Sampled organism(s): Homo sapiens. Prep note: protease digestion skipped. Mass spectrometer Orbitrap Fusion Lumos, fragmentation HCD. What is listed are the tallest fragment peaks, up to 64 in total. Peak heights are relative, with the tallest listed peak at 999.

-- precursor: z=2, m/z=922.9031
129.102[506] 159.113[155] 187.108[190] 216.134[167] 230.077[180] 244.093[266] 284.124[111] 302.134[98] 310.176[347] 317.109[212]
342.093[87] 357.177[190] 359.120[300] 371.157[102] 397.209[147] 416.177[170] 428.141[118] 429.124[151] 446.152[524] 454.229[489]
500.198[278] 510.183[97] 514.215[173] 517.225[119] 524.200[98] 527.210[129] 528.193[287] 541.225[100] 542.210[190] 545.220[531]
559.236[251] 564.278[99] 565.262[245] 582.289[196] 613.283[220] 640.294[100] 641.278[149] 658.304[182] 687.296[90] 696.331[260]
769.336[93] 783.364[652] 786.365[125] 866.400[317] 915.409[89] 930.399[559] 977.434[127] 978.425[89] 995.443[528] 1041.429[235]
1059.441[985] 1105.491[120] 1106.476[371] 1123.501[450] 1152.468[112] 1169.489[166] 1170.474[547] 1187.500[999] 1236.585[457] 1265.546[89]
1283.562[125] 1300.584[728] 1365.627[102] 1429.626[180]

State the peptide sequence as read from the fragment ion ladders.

The precursor at m/z 922.9031, charge 2+, has a neutral mass of 1843.792 Da.

y series (read from the C-terminus; start 19.018, water plus a proton):
y2 310.176: +291.158 = possibly K + Y
y3 397.209: +87.033 = S
y4 454.229: +57.020 = G
y5 582.289: +128.060 = Q
y6 696.331: +114.042 = N
y7 783.364: +87.033 = S
y8 930.399: +147.035 = M(+15.99)
y9 1059.441: +129.042 = E
y10 1187.500: +128.059 = Q
y11 1300.584: +113.084 = L/I
y12 1429.626: +129.042 = E
Delta mass, final y ion to intact peptide (MH+): 415.17 = a gap of unknown composition

b series, read from the N-terminus, beginning at a proton (1.007):
b2 187.108: +186.101 = possibly S + V
b3 302.134: +115.026 = D
b4 416.177: +114.043 = N
b5 545.220: +129.043 = E
b6 658.304: +113.084 = L/I
b7 786.365: +128.061 = Q
b8 915.409: +129.044 = E

That gives [186.101]DNELQEM(+15.99)SNQGS[291.158]; these steps do not settle the rest. L is written for L/I.

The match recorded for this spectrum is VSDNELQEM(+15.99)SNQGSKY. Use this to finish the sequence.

- VS: calculated 186.100, observed 186.101
- KY: calculated 291.158, observed 291.158
Peptide mass: 1843.789 Da (calculated).

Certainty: near certain
Assigned peaks: 159.113 is a2 | 187.108 is b2 | 216.134 is internal SK | 230.077 is internal DN | 244.093 is internal NE | 284.124 is b3-H2O | 302.134 is b3 | 310.176 is y2 | 317.109 is internal SDN | 357.177 is internal NEL | 359.120 is internal DNE | 397.209 is y3 | 416.177 is b4 | 446.152 is internal SDNE | 454.229 is y4 | 517.225 is a5 | 527.210 is b5-H2O | 528.193 is b5-NH3 | 545.220 is b5 | 564.278 is y5-H2O | 565.262 is y5-NH3 | 582.289 is y5 | 640.294 is b6-H2O | 641.278 is b6-NH3 | 658.304 is b6 | 696.331 is y6 | 769.336 is b7-NH3 | 783.364 is y7 | 786.365 is b7 | 866.400 is y8-CH4SO | 915.409 is b8 | 930.399 is y8 | 995.443 is y9-CH4SO | 1041.429 is y9-H2O | 1059.441 is y9 | 1123.501 is y10-CH4SO | 1169.489 is y10-H2O | 1170.474 is y10-NH3 | 1187.500 is y10 | 1236.585 is y11-CH4SO | 1283.562 is y11-NH3 | 1300.584 is y11 | 1365.627 is y12-CH4SO | 1429.626 is y12